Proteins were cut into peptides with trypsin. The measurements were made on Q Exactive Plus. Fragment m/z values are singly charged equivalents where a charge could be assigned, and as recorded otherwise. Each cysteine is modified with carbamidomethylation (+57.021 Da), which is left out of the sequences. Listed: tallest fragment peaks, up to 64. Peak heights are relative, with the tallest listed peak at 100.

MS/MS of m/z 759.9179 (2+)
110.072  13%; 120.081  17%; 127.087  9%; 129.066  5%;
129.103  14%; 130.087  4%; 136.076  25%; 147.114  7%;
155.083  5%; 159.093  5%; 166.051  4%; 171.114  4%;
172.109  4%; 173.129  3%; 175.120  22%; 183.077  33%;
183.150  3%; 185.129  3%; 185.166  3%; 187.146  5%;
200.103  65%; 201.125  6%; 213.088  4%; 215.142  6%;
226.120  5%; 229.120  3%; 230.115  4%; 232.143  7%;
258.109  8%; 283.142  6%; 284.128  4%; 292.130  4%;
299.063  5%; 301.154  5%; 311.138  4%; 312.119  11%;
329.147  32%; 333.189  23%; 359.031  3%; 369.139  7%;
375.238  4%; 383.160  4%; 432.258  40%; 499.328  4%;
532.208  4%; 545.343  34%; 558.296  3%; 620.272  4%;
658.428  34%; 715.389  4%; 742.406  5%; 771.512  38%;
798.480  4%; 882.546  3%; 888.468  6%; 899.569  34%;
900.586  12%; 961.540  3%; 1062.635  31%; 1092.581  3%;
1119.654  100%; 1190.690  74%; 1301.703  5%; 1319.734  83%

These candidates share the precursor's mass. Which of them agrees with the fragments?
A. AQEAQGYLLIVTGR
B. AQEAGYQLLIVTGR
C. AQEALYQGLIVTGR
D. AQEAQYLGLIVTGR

Choose B, AQEAGYQLLIVTGR. Matched b and y fragment ions: 12 for A, 15 for B, 11 for C and 11 for D.

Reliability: 0.99
Peak assignments:
- 1119.654: y10
- 1319.734: y12
- 1190.690: y11
- 200.103: b2
- 432.258: y4
- 771.512: y7
- 545.343: y5
- 658.428: y6
- 899.569: y8
- 183.077: b2-NH3
- 329.147: b3
- 1062.635: y9
- 136.076: immonium Y
- 333.189: y3
- 175.120: y1
- 312.119: b3-NH3
- 258.109: internal QE
- 232.143: y2
- 201.125: internal VT
- 129.066: internal AG
- 301.154: a3
- 620.272: b6
- 383.160: b4-NH3
- 311.138: b3-H2O
- 172.109: a2
- 292.130: internal YQ
- 230.115: internal QE-CO
- 173.129: internal VT-CO
- 882.546: y8-NH3